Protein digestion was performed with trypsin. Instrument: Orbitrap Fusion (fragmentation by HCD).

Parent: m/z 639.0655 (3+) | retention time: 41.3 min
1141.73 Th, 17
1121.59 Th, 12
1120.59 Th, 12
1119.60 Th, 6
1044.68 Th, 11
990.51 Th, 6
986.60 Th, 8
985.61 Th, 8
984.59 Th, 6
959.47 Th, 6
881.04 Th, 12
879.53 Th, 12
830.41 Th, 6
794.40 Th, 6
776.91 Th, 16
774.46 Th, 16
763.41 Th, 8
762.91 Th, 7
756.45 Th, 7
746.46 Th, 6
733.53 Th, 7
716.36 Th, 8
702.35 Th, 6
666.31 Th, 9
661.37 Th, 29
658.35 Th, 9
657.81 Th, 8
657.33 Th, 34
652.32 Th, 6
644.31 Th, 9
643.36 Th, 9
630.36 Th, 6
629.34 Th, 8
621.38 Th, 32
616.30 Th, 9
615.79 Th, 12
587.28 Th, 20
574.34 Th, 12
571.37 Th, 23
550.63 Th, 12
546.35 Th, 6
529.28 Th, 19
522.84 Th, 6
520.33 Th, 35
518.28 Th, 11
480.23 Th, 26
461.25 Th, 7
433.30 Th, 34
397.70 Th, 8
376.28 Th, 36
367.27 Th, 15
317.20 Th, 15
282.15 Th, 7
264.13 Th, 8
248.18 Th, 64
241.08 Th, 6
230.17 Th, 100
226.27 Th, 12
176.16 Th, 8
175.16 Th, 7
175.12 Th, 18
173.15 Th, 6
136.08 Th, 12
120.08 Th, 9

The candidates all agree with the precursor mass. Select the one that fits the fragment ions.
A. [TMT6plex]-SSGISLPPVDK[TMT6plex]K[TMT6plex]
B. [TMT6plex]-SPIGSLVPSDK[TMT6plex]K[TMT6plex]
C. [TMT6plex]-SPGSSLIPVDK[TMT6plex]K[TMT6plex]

[TMT6plex]-SSGISLPPVDK[TMT6plex]K[TMT6plex], choice A. The counts of b and y ions that match are 12 for A, 4 for B and 6 for C.

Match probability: 0.99
Peaks accounted for:
- 376.28: y1
- 733.53: y2
- 367.27: y2++
- 1044.68: y5
- 522.84: y5++
- 1141.73: y6
- 571.37: y6++
- 317.20: b1
- 461.25: b3
- 574.34: b4
- 661.37: b5
- 774.46: b6
- 643.36: b5-H2O
- 756.45: b6-H2O
- 746.46: a6
- 230.17: cleaved tag